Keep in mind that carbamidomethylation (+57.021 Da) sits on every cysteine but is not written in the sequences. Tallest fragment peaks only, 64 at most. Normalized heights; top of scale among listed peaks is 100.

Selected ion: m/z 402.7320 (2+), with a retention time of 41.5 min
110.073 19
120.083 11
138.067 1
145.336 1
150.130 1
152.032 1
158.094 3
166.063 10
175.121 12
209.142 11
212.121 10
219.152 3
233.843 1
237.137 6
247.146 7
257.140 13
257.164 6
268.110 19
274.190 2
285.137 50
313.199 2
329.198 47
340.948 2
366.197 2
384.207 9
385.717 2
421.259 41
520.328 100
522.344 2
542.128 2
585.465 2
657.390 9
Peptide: FHVFVR (prob. 0.99)
Modified residues: none
Theoretical neutral mass: 803.4442 Da
Matched intensity: 87%
Cleavages seen: 5 of 5
Protein: Monoglyceride lipase (MGLL, Q99685)
Position in protein: 93-98
Taxon: Homo sapiens
Observed mass: 803.449 Da
Peak annotations:
175.121 y1
274.190 y2
421.259 y3
520.328 y4
657.390 y5
329.198 y5++
285.137 b2
384.207 b3
158.094 y1-NH3
257.164 y2-NH3
366.197 b3-H2O
257.140 a2
209.142 int(HV-CO)
219.152 int(VF-CO)
237.137 int(HV)
247.146 int(VF)
110.073 imm(H)
120.083 imm(F)

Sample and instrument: organism=Homo sapiens. Fragmentation was done with HCD.